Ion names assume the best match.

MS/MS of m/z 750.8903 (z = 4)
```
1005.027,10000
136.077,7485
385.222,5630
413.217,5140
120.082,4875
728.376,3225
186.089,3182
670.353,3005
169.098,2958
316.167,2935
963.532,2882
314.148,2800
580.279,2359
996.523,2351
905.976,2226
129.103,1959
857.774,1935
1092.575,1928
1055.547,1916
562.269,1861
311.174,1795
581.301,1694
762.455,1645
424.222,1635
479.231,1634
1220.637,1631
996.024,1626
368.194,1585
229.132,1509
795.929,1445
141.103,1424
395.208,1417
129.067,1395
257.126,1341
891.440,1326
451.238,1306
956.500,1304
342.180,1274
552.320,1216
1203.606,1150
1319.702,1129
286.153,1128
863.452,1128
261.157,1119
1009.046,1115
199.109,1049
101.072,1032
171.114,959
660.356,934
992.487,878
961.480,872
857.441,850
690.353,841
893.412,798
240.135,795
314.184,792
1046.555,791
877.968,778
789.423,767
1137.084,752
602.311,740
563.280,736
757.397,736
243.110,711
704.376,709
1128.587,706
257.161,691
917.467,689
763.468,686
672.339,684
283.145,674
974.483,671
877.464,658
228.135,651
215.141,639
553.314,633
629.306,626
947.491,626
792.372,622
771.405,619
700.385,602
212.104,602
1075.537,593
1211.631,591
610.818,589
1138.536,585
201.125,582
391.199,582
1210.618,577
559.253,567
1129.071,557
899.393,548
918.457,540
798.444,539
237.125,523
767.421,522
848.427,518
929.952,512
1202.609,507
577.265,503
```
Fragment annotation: 101.072: a2; 120.082: immonium F; 129.067: b2; 129.103: y1-H2O; 136.077: immonium Y; 141.103: PA-CO internal; 169.098: PA internal; 171.114: TP-CO internal; 186.089: b3; 199.109: TP internal; 215.141: TL internal; 228.135: VQ internal; 229.132: a4; 243.110: GGAG internal; 257.126: b4; 261.157: y2; 286.153: a5; 314.148: b5; 316.167: PAF internal; 385.222: a6; 395.208: b6-H2O; 413.217: b6; 424.222: y3; 479.231: PAFY internal; 552.320: y4; 577.265: PTGYGT internal; 580.279: PAFYT internal; 602.311: y11-NH3 2+; 610.818: y11 2+; 660.356: y12 2+; 670.353: y19 3+; 700.385: a9; 728.376: b9; 762.455: y6; 767.421: y14 2+; 795.929: y15 2+; 863.452: y24 3+; 877.464: y16 2+; 877.968: y16 2+ iso1; 891.440: b10; 905.976: y17 2+; 947.491: y18-H2O 2+; 956.500: y18 2+; 963.532: y9; 974.483: b11-H2O; 992.487: b11; 996.024: y19-H2O 2+; 996.523: y19-H2O 2+ iso1; 1005.027: y19 2+; 1046.555: y20-H2O 2+; 1055.547: y20 2+; 1092.575: y10; 1137.084: y21 2+; 1203.606: y11-NH3; 1210.618: y22 2+; 1220.637: y11; 1319.702: y12
Candidate: AGGAGVPAFYTPTGYGTLVQEGGSPIKYNK, probability 99%
PTMs: none; Chemical formula: C137H206N34O42; Cleavages seen: 22 of 29; Protein match: Succinyl-CoA:3-ketoacid coenzyme A transferase 1, mitochondrial (OXCT1, P55809); Position in protein: 147-176; Protein's organism: Homo sapiens

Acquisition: In terms of species, the sample is from Homo sapiens. The enzyme used for digestion was trypsin. Acquired with HCD fragmentation.